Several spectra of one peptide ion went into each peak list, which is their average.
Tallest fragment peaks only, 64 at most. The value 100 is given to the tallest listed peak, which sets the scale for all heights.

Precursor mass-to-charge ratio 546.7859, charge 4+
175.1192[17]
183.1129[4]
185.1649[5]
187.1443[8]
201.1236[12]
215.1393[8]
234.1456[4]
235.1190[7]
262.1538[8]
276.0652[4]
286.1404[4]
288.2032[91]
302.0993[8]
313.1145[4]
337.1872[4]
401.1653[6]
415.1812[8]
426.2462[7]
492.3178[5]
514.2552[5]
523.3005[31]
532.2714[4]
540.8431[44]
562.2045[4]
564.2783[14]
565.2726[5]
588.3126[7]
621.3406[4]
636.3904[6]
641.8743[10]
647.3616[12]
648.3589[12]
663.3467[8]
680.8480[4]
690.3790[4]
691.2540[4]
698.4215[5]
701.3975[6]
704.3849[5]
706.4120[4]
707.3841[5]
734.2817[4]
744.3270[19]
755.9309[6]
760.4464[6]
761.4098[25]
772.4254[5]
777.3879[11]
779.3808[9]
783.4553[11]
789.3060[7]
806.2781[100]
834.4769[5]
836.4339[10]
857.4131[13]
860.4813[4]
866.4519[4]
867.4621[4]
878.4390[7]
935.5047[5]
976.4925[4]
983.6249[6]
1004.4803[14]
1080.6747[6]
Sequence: IDGEVC[Carbamidomethyl]DLSDPPKLELQKK
Estimated confidence: high
Mods: carbamidomethylation on C6 | Molecular formula: C94H158N24O33S | Cleavages seen: 8 of 18 | From protein: UvrABC system protein A (uvrA, P0A698) | Order not shown by the fragments: I1-G3, S9-D10, P12-K19
Peak identities:
a2 201.1236
b3 286.1404
b4 415.1812
y8^2+ 492.3178
b5 514.2552
y9^2+ 540.8431
y11^2+ 641.8743
y12^2+ 698.4215
y13^2+ 755.9309
b7 789.3060
y8 983.6249
y9 1080.6747

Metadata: Organism of origin: Escherichia coli. Fragmentation | HCD.